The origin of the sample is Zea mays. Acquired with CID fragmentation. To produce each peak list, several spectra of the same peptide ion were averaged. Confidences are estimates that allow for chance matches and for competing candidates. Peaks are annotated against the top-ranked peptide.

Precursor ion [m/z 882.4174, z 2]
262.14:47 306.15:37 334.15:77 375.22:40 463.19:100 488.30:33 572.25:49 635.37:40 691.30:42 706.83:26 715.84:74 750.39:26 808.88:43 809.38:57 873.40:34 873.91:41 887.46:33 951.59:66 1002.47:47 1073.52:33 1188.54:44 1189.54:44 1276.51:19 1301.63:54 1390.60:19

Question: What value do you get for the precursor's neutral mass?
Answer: The calculation (m/z − 1.00728) × 2 returns 1762.820 Da.

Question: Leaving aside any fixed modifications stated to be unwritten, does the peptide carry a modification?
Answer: Nope.

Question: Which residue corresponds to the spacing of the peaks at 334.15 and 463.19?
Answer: The step is 129.04; glutamate (E) has residue mass 129.04 and matches it.

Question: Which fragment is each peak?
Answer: 262.14: y2 | 306.15: a2 | 334.15: b2 | 375.22: y3 | 463.19: b3 | 488.30: y4 | 635.37: y5 | 691.30: b5 | 706.83: y12-18^2 | 715.84: y12^2 | 750.39: y6 | 808.88: y13^2 | 809.38: y13^2 isotope | 873.40: precursor-18^2 | 873.91: precursor-17^2 | 887.46: y7 | 1002.47: y8 | 1073.52: y9 | 1188.54: y10 | 1189.54: y10 isotope | 1276.51: b10 | 1301.63: y11

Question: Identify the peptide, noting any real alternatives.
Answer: FWELDADHDFLIDK, probability 99%

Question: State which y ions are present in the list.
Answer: y2, y3, y4, y5, y6, y7, y8, y9, y10, y11, y12 and y13.

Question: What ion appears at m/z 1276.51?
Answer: Peak at m/z 1276.51, assigned b10: the first 10 residues (FWELDADHDF), charge 1+.

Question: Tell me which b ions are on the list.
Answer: b2, b3, b5 and b10.

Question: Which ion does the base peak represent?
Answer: Peak m/z 463.19 -> b3: the first 3 residues (FWE), charge 1+.